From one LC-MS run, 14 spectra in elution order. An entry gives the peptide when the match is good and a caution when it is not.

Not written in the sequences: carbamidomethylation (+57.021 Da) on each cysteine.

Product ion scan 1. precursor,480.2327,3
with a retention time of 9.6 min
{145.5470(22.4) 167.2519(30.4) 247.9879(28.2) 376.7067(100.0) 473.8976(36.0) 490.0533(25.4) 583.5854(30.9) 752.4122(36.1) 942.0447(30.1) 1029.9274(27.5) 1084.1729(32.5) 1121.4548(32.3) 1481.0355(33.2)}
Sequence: QQNGNGSPAVNSHK at M+1
Est. probability: 0.60
Fragment matches: y7++ 376.7067; prec-H2O+++ 473.8976; y7 752.4122

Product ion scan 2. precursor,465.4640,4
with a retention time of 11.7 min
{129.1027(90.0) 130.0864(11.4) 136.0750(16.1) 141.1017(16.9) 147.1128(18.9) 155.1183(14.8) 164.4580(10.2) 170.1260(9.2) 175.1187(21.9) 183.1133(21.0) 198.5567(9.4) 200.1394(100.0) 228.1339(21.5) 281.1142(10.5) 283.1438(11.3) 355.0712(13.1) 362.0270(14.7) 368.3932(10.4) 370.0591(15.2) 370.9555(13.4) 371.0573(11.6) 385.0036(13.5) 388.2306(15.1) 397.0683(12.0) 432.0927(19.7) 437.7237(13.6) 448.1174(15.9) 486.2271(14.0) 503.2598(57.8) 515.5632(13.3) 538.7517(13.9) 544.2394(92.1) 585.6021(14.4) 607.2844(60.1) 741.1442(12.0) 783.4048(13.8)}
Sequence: NLSSNEHSDNEKDVNR at M+1
Est. probability: 0.99
Calculated mass: 1856.8249 Da | Intensity explained: 47% | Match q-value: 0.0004 | Taxon: Dictyostelium discoideum
Fragment matches: y1 175.1187; a2 200.1394; b2 228.1339; y3 388.2306; y7++ 437.7237; y4 503.2598; y9++ 538.7517; y14+++ 544.2394; y10++ 607.2844

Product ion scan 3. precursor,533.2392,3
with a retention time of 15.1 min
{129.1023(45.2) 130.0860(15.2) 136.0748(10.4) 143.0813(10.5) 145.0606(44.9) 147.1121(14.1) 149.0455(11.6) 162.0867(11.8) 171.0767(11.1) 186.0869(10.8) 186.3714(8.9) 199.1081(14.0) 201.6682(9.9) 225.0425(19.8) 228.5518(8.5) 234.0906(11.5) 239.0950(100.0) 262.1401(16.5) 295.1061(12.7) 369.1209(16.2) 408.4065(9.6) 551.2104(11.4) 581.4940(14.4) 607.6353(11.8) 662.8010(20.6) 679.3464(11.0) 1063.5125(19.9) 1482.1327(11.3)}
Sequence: SGQCTPTSIKCDDK at M+1
Est. probability: 0.90
Calculated mass: 1595.6920 Da | Intensity explained: 34% | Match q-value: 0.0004 | Taxon: Dictyostelium discoideum
Fragment matches: y1-H2O 129.1023; y1-NH3 130.0860; b2 145.0606; y1 147.1121; y2 262.1401; y11++ 662.8010; y9 1063.5125

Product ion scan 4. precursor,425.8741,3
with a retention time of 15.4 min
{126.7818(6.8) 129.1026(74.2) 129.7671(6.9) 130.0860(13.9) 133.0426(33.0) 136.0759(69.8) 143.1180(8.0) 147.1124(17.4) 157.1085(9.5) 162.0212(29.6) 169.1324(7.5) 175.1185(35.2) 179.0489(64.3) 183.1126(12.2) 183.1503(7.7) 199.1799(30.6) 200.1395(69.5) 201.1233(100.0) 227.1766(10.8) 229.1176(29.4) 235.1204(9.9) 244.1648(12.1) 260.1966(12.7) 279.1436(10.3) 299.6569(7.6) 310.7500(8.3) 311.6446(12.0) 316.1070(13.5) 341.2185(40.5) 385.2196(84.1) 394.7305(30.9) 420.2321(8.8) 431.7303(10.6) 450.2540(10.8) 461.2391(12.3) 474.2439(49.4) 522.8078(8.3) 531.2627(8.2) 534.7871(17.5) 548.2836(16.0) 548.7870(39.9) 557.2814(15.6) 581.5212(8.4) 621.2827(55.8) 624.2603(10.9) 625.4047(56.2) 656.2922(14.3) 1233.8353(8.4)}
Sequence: RIDYASRPHC at M+1
Est. probability: 0.99
Calculated mass: 1273.5986 Da | Intensity explained: 28% | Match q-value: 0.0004 | Taxon: Dictyostelium discoideum
Fragment matches: imm(C(cam)) 133.0426; imm(Y) 136.0759; y1 179.0489; y2 316.1070; b3 385.2196; b7++ 431.7303; b4 548.2836; b9++ 548.7870; y5 656.2922

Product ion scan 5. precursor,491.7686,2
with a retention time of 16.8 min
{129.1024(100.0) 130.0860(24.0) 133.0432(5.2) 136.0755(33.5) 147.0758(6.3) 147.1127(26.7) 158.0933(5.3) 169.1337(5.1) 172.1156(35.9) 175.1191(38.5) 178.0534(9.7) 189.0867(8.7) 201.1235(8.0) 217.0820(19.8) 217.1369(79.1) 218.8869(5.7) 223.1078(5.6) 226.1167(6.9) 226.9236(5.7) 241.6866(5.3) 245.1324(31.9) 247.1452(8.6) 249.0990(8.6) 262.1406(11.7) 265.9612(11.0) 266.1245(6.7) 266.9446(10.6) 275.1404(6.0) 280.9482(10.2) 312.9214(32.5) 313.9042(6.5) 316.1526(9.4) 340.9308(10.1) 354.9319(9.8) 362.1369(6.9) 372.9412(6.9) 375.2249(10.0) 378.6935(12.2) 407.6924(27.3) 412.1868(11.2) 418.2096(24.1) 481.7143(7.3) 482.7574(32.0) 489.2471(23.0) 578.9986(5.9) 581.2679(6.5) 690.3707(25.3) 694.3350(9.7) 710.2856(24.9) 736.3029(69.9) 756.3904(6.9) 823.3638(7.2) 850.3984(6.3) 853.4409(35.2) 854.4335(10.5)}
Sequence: KYSEVLDK at M+1
Est. probability: 0.99
Calculated mass: 980.5179 Da | Intensity explained: 35% | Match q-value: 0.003 | Taxon: Dictyostelium discoideum
Fragment matches: y1-H2O 129.1024; y1-NH3 130.0860; imm(Y) 136.0755; y1 147.1127; y2 262.1406; b2-NH3 275.1404; int. SEV 316.1526; y3 375.2249; b7++ 418.2096; prec-NH3++ 482.7574; y6 690.3707; y7 853.4409

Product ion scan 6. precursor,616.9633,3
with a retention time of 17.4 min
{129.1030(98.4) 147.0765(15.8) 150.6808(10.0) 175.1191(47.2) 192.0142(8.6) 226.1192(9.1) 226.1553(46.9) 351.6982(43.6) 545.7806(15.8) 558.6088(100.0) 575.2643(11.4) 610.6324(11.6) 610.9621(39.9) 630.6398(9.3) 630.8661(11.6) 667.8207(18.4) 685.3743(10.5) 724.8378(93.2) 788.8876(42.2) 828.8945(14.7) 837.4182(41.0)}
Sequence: SSPKDNETTADLERER at M+1
Est. probability: 0.90
Calculated mass: 1846.8657 Da | Intensity explained: 75% | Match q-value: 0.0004 | Taxon: Dictyostelium discoideum
Fragment matches: a2 147.0765; y1 175.1191; int. PK 226.1553; y5++ 351.6982; y9++ 545.7806; y14+++ 558.6088; prec-H2O+++ 610.6324; prec-NH3+++ 610.9621; y5-NH3 685.3743; y12++ 724.8378; y13++ 788.8876; y14-NH3++ 828.8945; y14++ 837.4182

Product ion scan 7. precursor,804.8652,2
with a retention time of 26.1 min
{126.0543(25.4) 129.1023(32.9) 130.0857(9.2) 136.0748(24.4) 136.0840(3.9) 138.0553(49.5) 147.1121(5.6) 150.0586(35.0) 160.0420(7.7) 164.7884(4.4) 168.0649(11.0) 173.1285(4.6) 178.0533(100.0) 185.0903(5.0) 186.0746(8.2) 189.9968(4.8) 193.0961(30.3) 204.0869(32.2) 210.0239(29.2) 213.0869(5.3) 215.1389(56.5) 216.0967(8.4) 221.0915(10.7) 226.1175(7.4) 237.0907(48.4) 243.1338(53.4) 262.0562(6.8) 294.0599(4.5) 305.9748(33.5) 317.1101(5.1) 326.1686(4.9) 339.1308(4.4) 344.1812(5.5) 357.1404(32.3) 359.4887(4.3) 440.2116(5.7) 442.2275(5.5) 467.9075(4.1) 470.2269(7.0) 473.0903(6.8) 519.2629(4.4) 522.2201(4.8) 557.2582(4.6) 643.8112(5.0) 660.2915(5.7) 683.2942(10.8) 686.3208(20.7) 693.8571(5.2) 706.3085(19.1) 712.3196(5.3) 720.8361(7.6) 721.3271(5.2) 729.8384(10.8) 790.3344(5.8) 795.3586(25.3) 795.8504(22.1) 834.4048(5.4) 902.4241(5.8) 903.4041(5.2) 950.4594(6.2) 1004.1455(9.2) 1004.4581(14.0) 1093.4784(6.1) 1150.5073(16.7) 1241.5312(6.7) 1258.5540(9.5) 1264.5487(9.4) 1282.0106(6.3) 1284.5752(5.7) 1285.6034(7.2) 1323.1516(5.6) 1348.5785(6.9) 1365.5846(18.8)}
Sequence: IETNGGSDKPSGDLSM at M+1
Est. probability: 0.99
Calculated mass: 1606.7145 Da | Intensity explained: 46% | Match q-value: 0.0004 | Taxon: Dictyostelium discoideum
Fragment matches: y1 150.0586; int. PS 185.0903; a2 215.1389; int. TN 216.0967; y2 237.0907; b2 243.1338; int. GGSD 317.1101; b3-H2O 326.1686; b3 344.1812; int. PSGD 357.1404; b4-H2O 440.2116; int. PSGDL 470.2269; y5 522.2201; int. PSGDLS 557.2582; y14++ 683.2942; b14++ 686.3208; y7 706.3085; b15-H2O++ 720.8361; b15-NH3++ 721.3271; b15++ 729.8384; prec-H2O++ 795.3586; prec-NH3++ 795.8504; y8 834.4048; b9 902.4241; y11 1093.4784; y12 1150.5073; b13-NH3 1241.5312; b13 1258.5540; y13 1264.5487; y14-NH3 1348.5785; y14 1365.5846

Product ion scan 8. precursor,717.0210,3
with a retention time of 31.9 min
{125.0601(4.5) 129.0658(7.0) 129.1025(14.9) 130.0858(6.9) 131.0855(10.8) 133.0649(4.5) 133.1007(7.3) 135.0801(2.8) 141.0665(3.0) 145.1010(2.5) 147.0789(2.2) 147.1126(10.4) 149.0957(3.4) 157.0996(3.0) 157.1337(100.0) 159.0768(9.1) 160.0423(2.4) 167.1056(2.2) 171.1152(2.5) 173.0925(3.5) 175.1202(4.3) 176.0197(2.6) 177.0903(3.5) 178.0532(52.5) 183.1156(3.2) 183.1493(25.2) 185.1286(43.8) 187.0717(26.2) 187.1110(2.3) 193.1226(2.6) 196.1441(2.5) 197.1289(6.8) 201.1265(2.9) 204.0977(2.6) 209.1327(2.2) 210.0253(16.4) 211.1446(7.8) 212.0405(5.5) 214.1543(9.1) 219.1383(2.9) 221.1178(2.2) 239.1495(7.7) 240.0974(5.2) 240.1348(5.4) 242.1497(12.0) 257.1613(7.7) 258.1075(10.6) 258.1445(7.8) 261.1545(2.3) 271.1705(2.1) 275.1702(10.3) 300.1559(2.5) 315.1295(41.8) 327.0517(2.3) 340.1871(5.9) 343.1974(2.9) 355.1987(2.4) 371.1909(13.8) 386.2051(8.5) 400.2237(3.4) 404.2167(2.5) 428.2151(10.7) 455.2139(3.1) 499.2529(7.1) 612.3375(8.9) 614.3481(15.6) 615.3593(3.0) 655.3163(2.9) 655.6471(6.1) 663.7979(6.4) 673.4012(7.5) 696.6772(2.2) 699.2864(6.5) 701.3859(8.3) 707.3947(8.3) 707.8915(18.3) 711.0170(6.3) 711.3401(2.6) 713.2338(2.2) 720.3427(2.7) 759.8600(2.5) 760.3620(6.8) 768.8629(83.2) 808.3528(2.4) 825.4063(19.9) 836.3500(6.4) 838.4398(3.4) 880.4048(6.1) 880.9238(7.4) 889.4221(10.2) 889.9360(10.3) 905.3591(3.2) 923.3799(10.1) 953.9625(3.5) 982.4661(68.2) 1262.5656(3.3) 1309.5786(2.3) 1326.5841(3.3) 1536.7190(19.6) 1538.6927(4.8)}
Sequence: AIGEQIPIEDEDHSPIEQK at M+1
Est. probability: 0.99
Calculated mass: 2147.0382 Da | Intensity explained: 71% | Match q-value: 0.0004 | Taxon: Dictyostelium discoideum
Fragment matches: y1-H2O 129.1025; y1-NH3 130.0858; y1 147.1126; a2 157.1337; int. GE-CO 159.0768; int. IP-CO 183.1493; b2 185.1286; int. GE 187.0717; int. IP 211.1446; a3 214.1543; int. EQ-H2O 240.0974; b3 242.1497; y2-H2O 257.1613; int. EQ 258.1075; y2-NH3 258.1445; y2 275.1702; int. IGE 300.1559; int. GEQ 315.1295; int. PIE 340.1871; a4 343.1974; b4 371.1909; y3-H2O 386.2051; y3 404.2167; int. IGEQ 428.2151; int. PIED 455.2139; b5 499.2529; b6 612.3375; y5 614.3481; y17+++ 655.3163; y17+++ isotope 655.6471; y11++ 663.7979; int. PIEDED 699.2864; y6 701.3859; prec-NH3+++ 711.0170; y12-H2O++ 711.3401; y12++ 720.3427; y13-H2O++ 759.8600; y13-NH3++ 760.3620; y13++ 768.8629; y14++ 825.4063; y7 838.4398; y15-NH3++ 880.9238; y15++ 889.4221; y16++ 953.9625; y17++ 982.4661; y11-NH3 1309.5786; y11 1326.5841; y13 1536.7190

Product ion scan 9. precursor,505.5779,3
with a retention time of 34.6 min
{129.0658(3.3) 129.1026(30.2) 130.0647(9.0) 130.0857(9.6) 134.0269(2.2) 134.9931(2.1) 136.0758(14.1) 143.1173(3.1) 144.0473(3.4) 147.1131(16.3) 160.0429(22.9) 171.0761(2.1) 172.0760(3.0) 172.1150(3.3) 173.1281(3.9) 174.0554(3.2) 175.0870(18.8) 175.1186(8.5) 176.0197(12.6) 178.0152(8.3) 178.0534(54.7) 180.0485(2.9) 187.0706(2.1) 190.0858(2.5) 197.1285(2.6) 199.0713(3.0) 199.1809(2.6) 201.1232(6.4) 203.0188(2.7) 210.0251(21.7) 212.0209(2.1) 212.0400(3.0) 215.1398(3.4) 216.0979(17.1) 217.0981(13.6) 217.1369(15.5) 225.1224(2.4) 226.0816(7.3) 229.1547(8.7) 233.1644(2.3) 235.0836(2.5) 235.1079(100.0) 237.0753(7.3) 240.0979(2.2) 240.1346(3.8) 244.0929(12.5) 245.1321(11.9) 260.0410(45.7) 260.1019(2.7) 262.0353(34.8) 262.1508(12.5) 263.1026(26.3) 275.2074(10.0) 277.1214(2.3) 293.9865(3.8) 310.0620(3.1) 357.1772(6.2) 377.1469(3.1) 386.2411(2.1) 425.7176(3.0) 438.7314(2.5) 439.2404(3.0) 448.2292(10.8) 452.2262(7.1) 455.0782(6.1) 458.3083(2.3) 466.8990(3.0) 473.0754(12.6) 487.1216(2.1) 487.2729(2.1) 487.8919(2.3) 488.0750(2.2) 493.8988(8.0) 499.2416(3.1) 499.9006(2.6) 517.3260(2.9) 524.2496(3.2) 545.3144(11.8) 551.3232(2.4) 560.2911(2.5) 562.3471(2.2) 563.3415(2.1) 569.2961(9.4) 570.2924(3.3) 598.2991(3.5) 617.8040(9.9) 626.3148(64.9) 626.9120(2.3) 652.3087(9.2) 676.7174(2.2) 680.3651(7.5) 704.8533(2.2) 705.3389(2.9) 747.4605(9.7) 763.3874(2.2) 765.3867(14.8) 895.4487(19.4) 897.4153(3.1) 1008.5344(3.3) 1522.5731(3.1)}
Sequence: DFNEISQEFEKK at M+1
Est. probability: 0.99
Calculated mass: 1512.7096 Da | Intensity explained: 37% | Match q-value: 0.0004 | Taxon: Dictyostelium discoideum
Fragment matches: y1-H2O 129.1026; y1-NH3 130.0857; y1 147.1131; a2 235.1079; b2 263.1026; y2 275.2074; int. NEI 357.1772; b3 377.1469; y3-H2O 386.2411; y7++ 448.2292; y11+++ 466.8990; prec-H2O+++ 499.2416; y4 551.3232; y9-H2O++ 560.2911; y9++ 569.2961; y10-NH3++ 617.8040; y10++ 626.3148; y5 680.3651; y7 895.4487; y8 1008.5344

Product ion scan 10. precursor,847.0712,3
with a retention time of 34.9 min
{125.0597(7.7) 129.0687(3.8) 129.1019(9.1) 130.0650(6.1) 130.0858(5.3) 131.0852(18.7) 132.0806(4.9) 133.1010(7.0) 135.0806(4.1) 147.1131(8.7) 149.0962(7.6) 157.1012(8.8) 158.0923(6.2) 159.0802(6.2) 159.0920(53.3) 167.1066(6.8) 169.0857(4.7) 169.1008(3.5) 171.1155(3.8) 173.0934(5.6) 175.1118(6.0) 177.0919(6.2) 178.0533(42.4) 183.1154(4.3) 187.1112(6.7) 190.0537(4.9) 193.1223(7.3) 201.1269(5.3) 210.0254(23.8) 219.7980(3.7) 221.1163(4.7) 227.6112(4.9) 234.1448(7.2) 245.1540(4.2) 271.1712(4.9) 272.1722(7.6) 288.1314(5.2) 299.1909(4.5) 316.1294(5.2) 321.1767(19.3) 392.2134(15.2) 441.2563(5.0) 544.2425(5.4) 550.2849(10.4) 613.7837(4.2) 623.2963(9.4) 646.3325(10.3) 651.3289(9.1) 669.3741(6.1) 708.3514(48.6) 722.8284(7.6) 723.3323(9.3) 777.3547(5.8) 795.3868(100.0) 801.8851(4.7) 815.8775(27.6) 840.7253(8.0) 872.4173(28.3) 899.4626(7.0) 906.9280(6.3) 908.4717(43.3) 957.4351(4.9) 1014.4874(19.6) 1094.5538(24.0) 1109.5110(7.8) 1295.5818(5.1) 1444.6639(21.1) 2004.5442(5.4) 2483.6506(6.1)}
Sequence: NAVRVETEDETAEWLSGTSAASSK at M+1
Est. probability: 0.99
Calculated mass: 2537.1882 Da | Intensity explained: 64% | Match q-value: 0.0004 | Taxon: Dictyostelium discoideum
Fragment matches: y1-H2O 129.1019; y1-NH3 130.0858; y1 147.1131; a2 158.0923; imm(W) 159.0920; int. TA 173.0934; y2 234.1448; int. EW 316.1294; y3 321.1767; y4 392.2134; b4 441.2563; y6 550.2849; b11-H2O++ 613.7837; y7 651.3289; b6 669.3741; y8 708.3514; b13++ 722.8284; b13++ isotope 723.3323; y9 795.3868; b14++ 815.8775; prec-H2O+++ 840.7253; b15++ 872.4173; b8 899.4626; b16-H2O++ 906.9280; y10 908.4717; b9 1014.4874; y11 1094.5538; b21++ 1109.5110; b13 1444.6639

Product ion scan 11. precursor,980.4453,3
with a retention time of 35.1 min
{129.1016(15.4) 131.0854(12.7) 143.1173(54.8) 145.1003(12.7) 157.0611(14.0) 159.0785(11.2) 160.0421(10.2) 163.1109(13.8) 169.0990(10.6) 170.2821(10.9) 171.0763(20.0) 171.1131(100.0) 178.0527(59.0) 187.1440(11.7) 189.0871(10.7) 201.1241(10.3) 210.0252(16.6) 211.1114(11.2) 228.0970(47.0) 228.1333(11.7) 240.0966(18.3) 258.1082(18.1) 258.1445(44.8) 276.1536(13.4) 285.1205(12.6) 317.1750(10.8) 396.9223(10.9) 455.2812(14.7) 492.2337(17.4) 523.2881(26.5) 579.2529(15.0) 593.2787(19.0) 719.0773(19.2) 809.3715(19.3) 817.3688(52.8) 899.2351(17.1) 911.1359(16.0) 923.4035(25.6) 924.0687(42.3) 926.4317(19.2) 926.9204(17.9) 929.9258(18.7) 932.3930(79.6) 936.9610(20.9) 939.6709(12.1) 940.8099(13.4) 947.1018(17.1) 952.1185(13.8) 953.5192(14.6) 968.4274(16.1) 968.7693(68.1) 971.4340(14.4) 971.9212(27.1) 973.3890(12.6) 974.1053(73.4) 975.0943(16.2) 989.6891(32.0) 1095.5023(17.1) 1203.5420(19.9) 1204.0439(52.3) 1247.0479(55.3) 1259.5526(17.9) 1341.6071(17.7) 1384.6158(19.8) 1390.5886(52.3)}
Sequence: VASSTSSENLVDSASIMNNVDSHTSEEK at M+1
Est. probability: 0.90
Calculated mass: 2937.3146 Da | Intensity explained: 48% | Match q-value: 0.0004 | Taxon: Dictyostelium discoideum
Fragment matches: y1-H2O 129.1016; a2 143.1173; int. ST-H2O 171.0763; b2 171.1131; int. ST 189.0871; int. SI 201.1241; int. NL 228.1333; b3 258.1445; y2 276.1536; y4 492.2337; y5 593.2787; y7 817.3688; y17-H2O++ 923.4035; y8 932.3930; prec-H2O+++ 974.1053; y20++ 1095.5023; y22++ 1203.5420; y22++ isotope 1204.0439; y23++ 1247.0479; y11 1259.5526; y26++ 1384.6158; y12 1390.5886

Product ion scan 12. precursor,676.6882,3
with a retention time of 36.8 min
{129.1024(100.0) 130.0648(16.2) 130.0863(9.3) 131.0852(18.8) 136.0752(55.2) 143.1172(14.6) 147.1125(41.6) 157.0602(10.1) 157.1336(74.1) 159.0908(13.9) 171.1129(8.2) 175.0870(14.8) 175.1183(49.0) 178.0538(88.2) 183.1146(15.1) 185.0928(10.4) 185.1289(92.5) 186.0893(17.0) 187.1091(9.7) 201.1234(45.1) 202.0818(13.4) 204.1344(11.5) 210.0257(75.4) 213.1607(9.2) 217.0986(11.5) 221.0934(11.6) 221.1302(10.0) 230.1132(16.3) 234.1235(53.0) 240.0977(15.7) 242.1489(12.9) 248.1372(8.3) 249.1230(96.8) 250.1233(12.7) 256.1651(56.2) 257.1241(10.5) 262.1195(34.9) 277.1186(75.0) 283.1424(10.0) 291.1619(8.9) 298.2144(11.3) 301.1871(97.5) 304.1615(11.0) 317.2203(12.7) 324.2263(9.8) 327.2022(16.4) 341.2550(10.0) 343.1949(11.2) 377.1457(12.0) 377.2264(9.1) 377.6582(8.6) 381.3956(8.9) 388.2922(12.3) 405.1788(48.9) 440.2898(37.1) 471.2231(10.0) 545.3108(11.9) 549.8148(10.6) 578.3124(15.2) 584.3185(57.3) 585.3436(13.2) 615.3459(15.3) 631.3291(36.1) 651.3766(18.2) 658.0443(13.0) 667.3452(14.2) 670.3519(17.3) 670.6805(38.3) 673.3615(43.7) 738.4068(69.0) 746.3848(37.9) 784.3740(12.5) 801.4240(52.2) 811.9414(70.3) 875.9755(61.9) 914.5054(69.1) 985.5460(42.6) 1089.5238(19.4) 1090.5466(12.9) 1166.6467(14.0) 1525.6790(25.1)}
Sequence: FEQFSSNADAVTTQILKK at M+1
Est. probability: 0.90
Calculated mass: 2026.0371 Da | Intensity explained: 31% | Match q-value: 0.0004 | Taxon: Dictyostelium discoideum
Fragment matches: y1-H2O 129.1024; y1-NH3 130.0863; y1 147.1125; a2 249.1230; b2 277.1186; y3 388.2922; b3 405.1788; y16+++ 584.3185; y11-H2O++ 585.3436; y12++ 651.3766; prec-H2O+++ 670.3519; prec-NH3+++ 670.6805; y14++ 738.4068; y15++ 811.9414; y16++ 875.9755

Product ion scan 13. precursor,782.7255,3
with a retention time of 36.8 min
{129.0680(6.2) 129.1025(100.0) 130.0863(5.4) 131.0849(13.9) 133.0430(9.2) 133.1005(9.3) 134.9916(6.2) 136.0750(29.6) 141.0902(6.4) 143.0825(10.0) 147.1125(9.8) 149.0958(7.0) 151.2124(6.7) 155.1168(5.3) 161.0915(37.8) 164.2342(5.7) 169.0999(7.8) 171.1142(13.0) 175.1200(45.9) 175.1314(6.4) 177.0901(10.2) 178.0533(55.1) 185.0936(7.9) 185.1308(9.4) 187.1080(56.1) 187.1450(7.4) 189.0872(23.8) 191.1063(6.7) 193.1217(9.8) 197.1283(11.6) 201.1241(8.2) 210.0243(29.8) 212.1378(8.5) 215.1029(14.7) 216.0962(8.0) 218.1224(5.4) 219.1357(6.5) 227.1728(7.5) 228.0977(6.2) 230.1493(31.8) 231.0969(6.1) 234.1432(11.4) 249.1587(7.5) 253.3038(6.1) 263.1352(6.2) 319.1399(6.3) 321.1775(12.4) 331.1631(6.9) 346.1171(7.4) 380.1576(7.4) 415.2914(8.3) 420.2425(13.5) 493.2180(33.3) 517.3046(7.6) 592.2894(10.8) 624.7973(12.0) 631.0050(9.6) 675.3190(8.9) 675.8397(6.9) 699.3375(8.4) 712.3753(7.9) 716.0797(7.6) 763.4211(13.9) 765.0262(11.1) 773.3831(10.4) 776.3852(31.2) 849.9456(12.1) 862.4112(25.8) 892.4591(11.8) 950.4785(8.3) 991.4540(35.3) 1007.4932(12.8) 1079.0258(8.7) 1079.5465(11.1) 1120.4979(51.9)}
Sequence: TSGCQIYLSKDSLETEIVSSK at M+1
Est. probability: 0.90
Calculated mass: 2344.1468 Da | Intensity explained: 31% | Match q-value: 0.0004 | Taxon: Dictyostelium discoideum
Fragment matches: y1-H2O 129.1025; y1-NH3 130.0863; imm(C(cam)) 133.0430; imm(Y) 136.0750; y1 147.1125; y3++ 161.0915; b2 189.0872; b3-H2O 228.0977; y2 234.1432; y3 321.1775; int. SKD 331.1631; int. GCQ 346.1171; y4 420.2425; y7 763.4211; prec-H2O+++ 776.3852; y15++ 849.9456; y8 892.4591; y19++ 1079.0258

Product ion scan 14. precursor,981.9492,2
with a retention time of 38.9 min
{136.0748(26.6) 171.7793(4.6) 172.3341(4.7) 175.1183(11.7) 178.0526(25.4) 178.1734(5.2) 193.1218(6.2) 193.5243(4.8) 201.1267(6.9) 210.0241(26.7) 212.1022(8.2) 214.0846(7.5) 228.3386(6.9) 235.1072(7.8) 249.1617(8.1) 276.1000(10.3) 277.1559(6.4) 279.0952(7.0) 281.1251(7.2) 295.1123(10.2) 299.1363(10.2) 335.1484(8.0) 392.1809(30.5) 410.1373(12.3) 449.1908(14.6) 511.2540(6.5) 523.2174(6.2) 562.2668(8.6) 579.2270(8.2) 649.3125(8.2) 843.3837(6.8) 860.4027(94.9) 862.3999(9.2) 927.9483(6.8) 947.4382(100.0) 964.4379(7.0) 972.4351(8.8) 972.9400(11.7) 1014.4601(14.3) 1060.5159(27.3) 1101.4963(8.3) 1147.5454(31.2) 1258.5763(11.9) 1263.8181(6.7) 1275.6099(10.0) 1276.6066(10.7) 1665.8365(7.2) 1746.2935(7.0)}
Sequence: LYDFM[+15.9949]QSISPNSLNCR at M+2
Est. probability: 0.99
Calculated mass: 1959.8819 Da | Intensity explained: 75% | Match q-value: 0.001 | Taxon: Dictyostelium discoideum
Fragment matches: imm(Y) 136.0748; y1 175.1183; int. PN 212.1022; a2 249.1617; int. M[+15.9949]Q 276.1000; b2 277.1559; int. YD 279.0952; int. SPN-H2O 281.1251; int. FM[+15.9949] 295.1123; int. SPN 299.1363; y2 335.1484; b3 392.1809; int. DFM[+15.9949] 410.1373; y3 449.1908; y4 562.2668; y5 649.3125; y7-NH3 843.3837; y7 860.4027; y8 947.4382; prec-NH3++ 972.4351; prec-NH3++ isotope 972.9400; b8 1014.4601; y9 1060.5159; b9 1101.4963; y10 1147.5454; y11-NH3 1258.5763; y11 1275.6099; y11 isotope 1276.6066

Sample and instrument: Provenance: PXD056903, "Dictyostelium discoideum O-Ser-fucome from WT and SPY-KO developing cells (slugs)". This one is from Dictyostelium discoideum. Anti-FOS antibody bead immunoprecipitation from CHAPS lysate, elution with methylfucoside in urea, reduction, alkylation, LysC/trypsin digestion, C18 cleanup; nanoLC 75 min gradient, Q Exactive Plus, stepped HCD, top 20. Conditions of this sample: strain: AX3; genotype: wild type; treatment: immunoprecipitation with anti-O-Ser-fucose antibody; extract: anti-FOS immunoprecipitate. Peptides were generated by digestion with trypsin. Measured on Q Exactive Plus (HCD).